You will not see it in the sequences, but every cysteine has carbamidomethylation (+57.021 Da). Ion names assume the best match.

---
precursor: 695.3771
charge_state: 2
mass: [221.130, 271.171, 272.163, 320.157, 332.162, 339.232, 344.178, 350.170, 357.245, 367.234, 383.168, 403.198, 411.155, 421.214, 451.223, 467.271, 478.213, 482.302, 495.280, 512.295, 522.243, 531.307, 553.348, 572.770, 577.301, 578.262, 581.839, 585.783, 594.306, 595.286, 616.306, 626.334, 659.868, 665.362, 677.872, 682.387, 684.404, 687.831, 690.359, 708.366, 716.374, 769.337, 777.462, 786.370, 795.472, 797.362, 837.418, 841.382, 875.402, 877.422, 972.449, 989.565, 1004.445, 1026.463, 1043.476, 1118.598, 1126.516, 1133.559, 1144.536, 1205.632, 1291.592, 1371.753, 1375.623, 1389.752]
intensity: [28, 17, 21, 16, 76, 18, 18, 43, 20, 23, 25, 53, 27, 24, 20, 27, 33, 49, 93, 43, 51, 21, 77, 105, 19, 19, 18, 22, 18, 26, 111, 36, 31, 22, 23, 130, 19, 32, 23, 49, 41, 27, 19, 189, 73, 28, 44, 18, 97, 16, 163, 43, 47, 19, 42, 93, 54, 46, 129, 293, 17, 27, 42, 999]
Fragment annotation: precursor+ at 1389.75 | y11+ at 1205.63 | y6+ at 682.39 | b11+ at 1118.60 | y9++ at 495.28 | y5+ at 553.35 | y7+ at 795.47 | b7+ at 708.37 | y4+ at 482.30 | b8+ at 837.42 | y9+ at 989.57 | y12++ at 659.87 | b6+ at 595.29 | b7-H2O+ at 690.36 | y6-NH3+ at 665.36 | b3+ at 272.16 | y7-H2O+ at 777.46 | y11-H2O++ at 594.31
Potential peptides:
#1 AISEGHLEAPLPR 0.99
Modifications: none
Formula: C61H100N18O19
Monoisotopic mass: 1388.7412 Da
Precursor error: -1.1 ppm
Share of listed intensity explained: 51%
Cleavages seen: 9 of 12
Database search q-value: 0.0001
Source protein: Trafficking regulator of GLUT4 1 (TRARG1, Q8IXB3)
Residues the ladder does not order: G5-H6, P10-L11, P12-R13

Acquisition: Species of origin: Homo sapiens. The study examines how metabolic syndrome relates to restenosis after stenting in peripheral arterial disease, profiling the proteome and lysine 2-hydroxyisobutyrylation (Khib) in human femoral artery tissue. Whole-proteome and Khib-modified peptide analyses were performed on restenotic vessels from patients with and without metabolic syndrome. Digestion of the proteins employed trypsin. Source instrument: timsTOF Pro. Fragment peaks have been charge-reduced to 1+ wherever their charge could be determined.